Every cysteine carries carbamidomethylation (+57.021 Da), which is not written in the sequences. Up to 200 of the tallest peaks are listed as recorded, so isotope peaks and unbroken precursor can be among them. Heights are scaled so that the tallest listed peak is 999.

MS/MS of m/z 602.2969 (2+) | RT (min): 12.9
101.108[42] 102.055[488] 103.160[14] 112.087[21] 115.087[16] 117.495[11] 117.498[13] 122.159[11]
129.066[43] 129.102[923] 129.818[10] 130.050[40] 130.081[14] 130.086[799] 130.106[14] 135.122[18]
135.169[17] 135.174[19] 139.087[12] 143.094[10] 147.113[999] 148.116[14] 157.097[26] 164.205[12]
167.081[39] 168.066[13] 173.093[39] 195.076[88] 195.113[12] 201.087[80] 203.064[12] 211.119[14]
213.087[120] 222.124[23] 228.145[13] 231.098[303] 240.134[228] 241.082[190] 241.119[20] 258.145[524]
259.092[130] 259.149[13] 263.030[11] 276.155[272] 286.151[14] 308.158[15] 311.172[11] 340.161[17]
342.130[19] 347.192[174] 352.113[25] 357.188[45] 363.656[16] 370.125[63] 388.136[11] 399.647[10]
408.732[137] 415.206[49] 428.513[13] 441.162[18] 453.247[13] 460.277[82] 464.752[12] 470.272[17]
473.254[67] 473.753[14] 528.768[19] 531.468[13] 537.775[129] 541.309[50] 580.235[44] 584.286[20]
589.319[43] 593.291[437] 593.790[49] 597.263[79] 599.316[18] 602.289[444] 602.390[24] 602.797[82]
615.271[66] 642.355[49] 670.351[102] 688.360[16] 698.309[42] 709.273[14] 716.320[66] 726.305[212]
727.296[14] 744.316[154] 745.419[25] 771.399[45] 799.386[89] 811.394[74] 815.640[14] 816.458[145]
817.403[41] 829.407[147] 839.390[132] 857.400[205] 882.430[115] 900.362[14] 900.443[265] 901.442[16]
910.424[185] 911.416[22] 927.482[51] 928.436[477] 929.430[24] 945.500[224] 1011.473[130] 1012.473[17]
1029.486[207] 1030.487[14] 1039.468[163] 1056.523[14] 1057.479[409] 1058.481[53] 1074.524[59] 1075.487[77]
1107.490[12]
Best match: EEEARELAEK, 99%
Formula: C49H82N14O21 | Calculated monoisotopic mass: 1202.5779 Da | Intensity explained: 78% | Cleavages seen: 9 of 9 | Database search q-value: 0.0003 | Source protein: Ras-related protein Rab-27A (Rab27a, Q9ERI2) | Protein positions: 145-154 | Order taken from the database: none
Annotation:
  147.113 y1
  276.155 y2
  347.192 y3
  460.277 y4
  589.319 y5
  745.419 y6
  816.458 y7
  408.732 y7++
  945.500 y8
  473.254 y8++
  537.775 y9++
  259.092 b2
  388.136 b3
  615.271 b5
  744.316 b6
  857.400 b7
  928.436 b8
  1057.479 b9
  129.102 y1-H2O
  130.086 y1-NH3
  258.145 y2-H2O
  927.482 y8-H2O
  1056.523 y9-H2O
  528.768 y9-H2O++
  241.082 b2-H2O
  370.125 b3-H2O
  441.162 b4-H2O
  597.263 b5-H2O
  726.305 b6-H2O
  727.296 b6-NH3
  363.656 b6-H2O++
  839.390 b7-H2O
  910.424 b8-H2O
  911.416 b8-NH3
  1039.468 b9-H2O
  102.055 a1
  231.098 a2
  716.320 a6
  829.407 a7
  900.443 a8
  1029.486 a9
  593.291 parent-H2O++
  173.093 internal-EA-CO
  201.087 internal-EA
  228.145 internal-AR
  286.151 internal-RE
  357.188 internal-EAR
  470.272 internal-AREL
  101.108 imm K
  112.087 imm R-NH3
  148.116 y1 M+1
  259.149 y2-H2O M+1
  473.753 y8++ M+1
  593.790 parent-H2O++ M+1
  901.442 a8 M+1
  1030.487 a9 M+1
  1058.481 b9 M+1

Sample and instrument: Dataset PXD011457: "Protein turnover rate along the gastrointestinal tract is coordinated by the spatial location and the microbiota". The sample was obtained from Mus musculus. Sample details: treatment: germ-free. The protease used was trypsin. Ion dissociation was performed by HCD.